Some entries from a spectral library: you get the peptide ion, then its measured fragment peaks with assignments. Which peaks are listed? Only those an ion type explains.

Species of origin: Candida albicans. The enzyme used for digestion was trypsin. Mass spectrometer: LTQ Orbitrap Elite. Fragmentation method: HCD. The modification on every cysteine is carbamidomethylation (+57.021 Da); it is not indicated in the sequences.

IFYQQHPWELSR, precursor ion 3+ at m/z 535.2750
1052.536=0.115 <y8>
1035.515=0.041 <y8-NH3>
924.474=0.240 <y7>
787.414=0.902 <y6>
746.370=0.085 <y11(2+) iso1>
745.864=0.083 <y11(2+)>
690.361=0.119 <y5>
672.328=0.147 <y10(2+)>
663.817=0.027 <y10-NH3(2+)>
582.290=0.132 <y9-NH3(2+)>
581.796=0.072 <y9-H2O(2+)>
518.256=0.058 <y8-NH3(2+)>
517.765=0.028 <y8-H2O(2+)>
504.283=0.074 <y4>
462.740=0.038 <y7(2+)>
453.736=0.050 <y7-H2O(2+)>
439.197=0.043 <int FYQ>
420.190=0.074 <int YQQ>
413.183=0.054 <int PWE>
394.209=0.047 <y6(2+)>
375.238=0.105 <y3>
311.141=0.051 <int FY>
292.131=0.174 <int YQ>
284.143=0.065 <int PW>
283.146=0.121 <int FY-CO>
266.126=0.034 <int QH>
262.153=0.029 <y2>
261.161=0.157 <b2>
257.124=0.053 <int QQ>
256.144=0.031 <int PW-CO>
243.134=0.052 <int EL>
235.119=0.030 <int HP>
233.166=0.510 <a2>
225.125=0.105 <int EL-H2O>
215.140=0.248 <int EL-CO>
201.124=0.034 <int LS>
175.120=0.194 <y1>
159.093=0.038 <W immonium>
158.093=0.052 <y1-NH3>
136.077=0.544 <Y immonium>
120.082=1.000 <F immonium>
112.088=0.028 <R-NH3 immonium>
110.072=0.361 <H immonium>
102.056=0.033 <E immonium>
101.072=0.467 <Q immonium>
Match probability: 0.99